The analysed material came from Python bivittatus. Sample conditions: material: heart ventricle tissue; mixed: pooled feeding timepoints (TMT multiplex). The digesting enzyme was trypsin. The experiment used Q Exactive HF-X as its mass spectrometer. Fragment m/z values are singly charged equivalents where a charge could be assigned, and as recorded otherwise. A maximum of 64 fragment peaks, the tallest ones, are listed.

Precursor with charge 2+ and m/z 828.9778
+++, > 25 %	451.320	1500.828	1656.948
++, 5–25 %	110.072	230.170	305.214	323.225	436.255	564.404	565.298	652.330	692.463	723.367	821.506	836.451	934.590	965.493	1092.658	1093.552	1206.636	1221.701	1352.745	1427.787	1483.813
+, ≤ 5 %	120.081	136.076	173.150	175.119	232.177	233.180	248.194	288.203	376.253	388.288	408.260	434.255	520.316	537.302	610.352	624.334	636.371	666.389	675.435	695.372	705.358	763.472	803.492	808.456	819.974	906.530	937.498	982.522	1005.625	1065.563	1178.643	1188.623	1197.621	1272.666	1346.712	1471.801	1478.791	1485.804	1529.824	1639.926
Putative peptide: (tmtpro)-MESALEQLK(tmtpro) (confident)
Modified residues: a TMTpro tag on the N-terminus and a TMTpro tag on K9 | Monoisotopic mass: 1655.9413 Da | Precursor error: -0.2 ppm | Matched intensity: 62% | Bonds covered: 8 of 8 | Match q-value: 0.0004 | Source protein: Transaldolase (TALDO1, A0A9F2WGU0) | Position in protein: 11-19 | Protein's organism: Python bivittatus | Observed mass: 1655.941 Da | Stretches of unproven order: none
What each peak is: 305.214 [cleaved tag] | 408.260 [a1] | 436.255 [b1] | 451.320 [y1] | 537.302 [a2] | 564.404 [y2] | 565.298 [b2] | 624.334 [a3] | 652.330 [b3] | 675.435 [y3-17] | 692.463 [y3] | 695.372 [a4] | 705.358 [b4-18] | 723.367 [b4] | 803.492 [y4-18] | 808.456 [a5] | 819.974 [prec-18^2+] | 821.506 [y4] | 836.451 [b5] | 934.590 [y5] | 937.498 [a6] | 965.493 [b6] | 1005.625 [y6] | 1065.563 [a7] | 1092.658 [y7] | 1093.552 [b7] | 1178.643 [a8] | 1188.623 [b8-18] | 1206.636 [b8] | 1221.701 [y8] | 1656.948 [prec]